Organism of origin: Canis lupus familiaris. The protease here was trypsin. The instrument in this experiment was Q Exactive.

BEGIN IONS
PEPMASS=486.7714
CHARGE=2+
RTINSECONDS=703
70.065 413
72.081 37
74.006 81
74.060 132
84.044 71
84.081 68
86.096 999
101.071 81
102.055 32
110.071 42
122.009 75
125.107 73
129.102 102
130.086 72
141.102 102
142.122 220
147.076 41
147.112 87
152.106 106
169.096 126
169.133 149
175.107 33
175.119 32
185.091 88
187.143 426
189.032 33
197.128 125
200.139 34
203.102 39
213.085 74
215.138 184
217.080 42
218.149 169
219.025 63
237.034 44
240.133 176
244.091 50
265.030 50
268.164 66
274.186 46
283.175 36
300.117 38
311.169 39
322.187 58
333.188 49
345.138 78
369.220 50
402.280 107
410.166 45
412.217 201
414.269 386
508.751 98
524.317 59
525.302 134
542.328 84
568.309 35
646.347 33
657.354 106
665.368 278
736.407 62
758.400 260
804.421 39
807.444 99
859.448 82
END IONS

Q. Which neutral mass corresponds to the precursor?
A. 971.528 Da, from (m/z − 1.00728) × 2.

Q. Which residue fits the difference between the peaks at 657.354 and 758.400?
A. The difference is 101.046, which corresponds to threonine (T), residue mass 101.048.

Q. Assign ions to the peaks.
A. 70.065 [imm. P] | 72.081 [imm. V] | 74.060 [imm. T] | 84.044 [imm. Q-17] | 84.081 [imm. K-17] | 86.096 [imm. L/I] | 101.071 [imm. Q] | 129.102 [y1-18] | 130.086 [y1-17] | 147.112 [y1] | 175.107 [int. TT-28] | 185.091 [int. TT-18] | 187.143 [a2] | 197.128 [b2-18] | 200.139 [y2-18] | 203.102 [int. TT] | 215.138 [b2] | 217.080 [int. TD] | 218.149 [y2] | 244.091 [int. DQ] | 268.164 [int. PVA] | 345.138 [int. TDQ] | 414.269 [y4] | 525.302 [y5-17] | 542.328 [y5] | 657.354 [y6] | 758.400 [y7] | 859.448 [y8]

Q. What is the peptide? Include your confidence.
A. LTTDQPVAK
Estimated probability: 0.99

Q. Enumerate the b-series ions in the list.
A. b2.

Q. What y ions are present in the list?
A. y1, y2, y4, y5, y6, y7 and y8.

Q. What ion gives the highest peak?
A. The ion imm. L/I accounts for m/z 86.096: the immonium ion of leucine or isoleucine.

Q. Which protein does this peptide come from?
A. mitogen-activated protein kinase kinase kinase (MAP3K5, A0A8C0M897), residues 519 to 527.